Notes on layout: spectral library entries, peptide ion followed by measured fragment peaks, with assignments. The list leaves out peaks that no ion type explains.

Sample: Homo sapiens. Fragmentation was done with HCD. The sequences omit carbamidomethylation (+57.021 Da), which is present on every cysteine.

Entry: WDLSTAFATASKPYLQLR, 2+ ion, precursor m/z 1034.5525
120.081  10 imm(F)
136.077  2 imm(Y)
159.092  14 imm(W)
173.093  3 internal TA
175.120  12 y1+
201.124  9 internal LS
219.114  5 internal AF
229.119  3 internal DL
233.130  3 internal PY-CO
261.125  5 internal PY
274.119  2 a2+
288.204  4 y2+
302.116  33 b2+
374.207  2 internal PYL
415.201  8 b3+
416.265  8 y3+
484.226  4 b4-H2O+
529.348  5 y4+
588.838  3 y10++
656.309  9 b6-H2O+
674.315  3 b6+
789.466  100 y6+
821.391  3 b7+
883.994  12 y16++
917.555  20 y7+
1004.592  52 y8+
1026.034  5 precursor-NH3++
1075.630  40 y9+
1176.677  68 y10+
1229.701  3 y11-H2O+
1247.719  49 y11+
1377.756  3 y12-NH3+
1394.793  43 y12+
1465.834  9 y13+
Reliability: confident

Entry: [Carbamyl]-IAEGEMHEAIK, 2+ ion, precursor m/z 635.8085
129.102  100 a1+
130.086  15 y1-NH3+
147.113  27 y1+
157.097  45 b1+
157.134  13 internal AI-CO
173.092  11 internal AE-CO
185.128  16 internal AI
201.087  12 internal AE
228.134  25 b2+
258.108  8 internal AEG
260.196  7 y2+
267.108  7 internal HE
331.234  8 y3+
357.178  7 b3+
398.147  6 internal EMH
451.229  6 internal HEAI
457.723  10 y8++
460.276  12 y4+
469.187  9 internal MHEA
513.239  6 y9-H2O++
557.764  8 y10++
597.335  15 y5+
728.377  15 y6+
914.440  32 y8+
1025.470  6 y9-H2O+
1043.485  19 y9+
1114.519  23 y10+
Reliability: confident

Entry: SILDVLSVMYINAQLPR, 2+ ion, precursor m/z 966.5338
173.128  57 a2+
175.119  21 y1+
201.123  24 b2+
229.118  13 internal LD
272.172  97 y2+
296.199  14 b3-H2O+
385.256  60 y3+
411.224  54 b4-H2O+
429.238  26 b4+
510.291  71 b5-H2O+
584.352  24 y5+
698.397  61 y6+
811.481  65 y7+
974.551  82 y8+
1105.590  100 y9+
1204.654  17 y10+
1291.686  63 y11+
Reliability: confident

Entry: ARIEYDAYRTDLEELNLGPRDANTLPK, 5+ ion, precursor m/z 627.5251
102.056  38 imm(E)
129.103  28 y1-H2O+
130.087  10 y1-NH3+
136.076  38 imm(Y)
147.113  28 y1+
200.140  22 internal LN-CO
215.140  10 internal TL
226.156  17 y2-H2O+
228.133  13 internal LN
244.166  91 y2+
470.273  22 b4+
506.286  13 y9++
534.796  53 y10++
561.277  8 b9-NH3++
591.340  23 y11++
648.359  58 y12++
668.823  7 b11-H2O++
677.825  100 b11++
704.900  23 y13++
705.403  23 y13++ 13C
734.367  54 b12++
748.365  22 b6+
760.906  12 y14-NH3++
769.423  32 y14++
798.889  53 b13++
825.426  11 y15-NH3++
833.945  7 y15++
854.413  7 b14-H2O++
863.411  83 b14++
919.955  11 b15++
976.974  16 b16++
Reliability: confident

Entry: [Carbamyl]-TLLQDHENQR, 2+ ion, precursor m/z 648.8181
145.061  12 b1+
158.093  3 y1-NH3+
175.119  26 y1+
240.134  98 b2-H2O+
242.150  8 internal LQ
244.093  4 internal QD
253.093  4 internal DH
258.145  17 b2+
303.177  9 y2+
342.165  13 y5++
357.176  7 internal LQD
371.229  9 b3+
381.152  5 internal QDH
399.678  10 y6++
400.194  4 y3-NH3+
417.220  29 y3+
454.702  20 y7-H2O++
455.194  26 y7-NH3++
463.707  10 y7++
520.250  27 y8++
528.254  4 y4-H2O+
546.263  28 y4+
576.790  12 y9++
640.302  5 precursor-NH3++
666.297  7 y5-NH3+
683.322  100 y5+
781.321  8 y6-NH3+
798.349  66 y6+
908.398  11 y7-H2O+
909.383  21 y7-NH3+
926.408  67 y7+
1022.465  7 y8-NH3+
1039.492  40 y8+
Reliability: confident